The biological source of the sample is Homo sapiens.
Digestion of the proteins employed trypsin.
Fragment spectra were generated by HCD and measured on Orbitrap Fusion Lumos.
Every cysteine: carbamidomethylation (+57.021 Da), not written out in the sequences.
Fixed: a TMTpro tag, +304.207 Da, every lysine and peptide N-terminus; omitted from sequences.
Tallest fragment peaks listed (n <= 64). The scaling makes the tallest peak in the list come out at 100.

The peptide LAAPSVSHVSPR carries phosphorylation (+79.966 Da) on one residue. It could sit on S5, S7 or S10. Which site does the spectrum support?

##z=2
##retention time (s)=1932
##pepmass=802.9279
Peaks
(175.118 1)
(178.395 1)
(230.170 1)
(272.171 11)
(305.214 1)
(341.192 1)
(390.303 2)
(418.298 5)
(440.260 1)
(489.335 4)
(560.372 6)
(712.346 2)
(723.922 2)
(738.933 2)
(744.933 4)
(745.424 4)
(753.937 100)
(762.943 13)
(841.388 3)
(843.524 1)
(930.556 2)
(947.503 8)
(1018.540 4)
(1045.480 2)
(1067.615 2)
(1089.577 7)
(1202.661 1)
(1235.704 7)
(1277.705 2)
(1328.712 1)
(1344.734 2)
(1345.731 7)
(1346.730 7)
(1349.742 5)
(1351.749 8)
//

S10 bears the modification, and the peptide is LAAPSVSHVS[Phospho]PR. Modification at S10 explains b7 at 930.556 and b8 at 1067.615; modification at S7 does not. There is a fit between b6 at 843.524, b7 at 930.556 and b8 at 1067.615 and S10, and none between b6 at 843.524, b7 at 930.556 and b8 at 1067.615 and S5.

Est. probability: 99%
Assignments: y1 at 175.12, y2 at 272.17, y9 at 1045.48, b1 at 418.30, b2 at 489.34, b3 at 560.37, b6 at 843.52, b7 at 930.56, b8 at 1067.62, y3-H3PO4 at 341.19, y4-H3PO4 at 440.26, y9-H3PO4 at 947.50, y10-H3PO4 at 1018.54, y11-H3PO4 at 1089.58, b10-H3PO4 at 1235.70, a1 at 390.30, parent-H3PO4(2+) at 753.94, tag ion at 305.21